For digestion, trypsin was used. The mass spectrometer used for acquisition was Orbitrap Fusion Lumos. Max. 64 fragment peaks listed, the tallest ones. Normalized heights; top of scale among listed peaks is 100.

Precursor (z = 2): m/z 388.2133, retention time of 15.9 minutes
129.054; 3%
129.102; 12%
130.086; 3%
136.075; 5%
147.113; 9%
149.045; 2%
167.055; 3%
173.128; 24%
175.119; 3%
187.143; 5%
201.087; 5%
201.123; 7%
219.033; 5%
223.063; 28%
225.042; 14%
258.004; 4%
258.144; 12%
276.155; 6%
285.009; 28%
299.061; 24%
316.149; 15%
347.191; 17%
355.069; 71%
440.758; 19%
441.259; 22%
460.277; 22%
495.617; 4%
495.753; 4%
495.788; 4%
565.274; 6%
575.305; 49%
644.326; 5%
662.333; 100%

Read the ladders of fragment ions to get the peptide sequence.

The precursor has m/z 388.2133 and charge 2+, which gives a neutral mass of 774.412 Da.

The y series is read from the C-terminus and starts from water plus a proton (19.018):
y1 147.113: +128.095 = K
y2 276.155: +129.042 = E
y3 347.191: +71.036 = A
y4 460.277: +113.086 = L/I
y5 575.305: +115.028 = D
y6 662.333: +87.028 = S
Beyond the last y ion, up to the whole peptide (MH+): 113.09 = L/I

Starting from a proton (1.007), the b series reads from the N-terminus:
b2 201.123: +200.116 = tentatively L/I + S, or T + V, order unknown
b3 316.149: +115.026 = D

The peptide in the match is LSDLAEK, at 774.412 Da by calculation. Caveat: nothing in these steps tells L from I.

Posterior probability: 99%
Fragment ions: 129.102: y1-18; 130.086: y1-17; 147.113: y1; 173.128: a2; 201.087: int(AE); 201.123: b2; 258.144: y2-18; 276.155: y2; 316.149: b3; 347.191: y3; 460.277: y4; 575.305: y5; 644.326: y6-18; 662.333: y6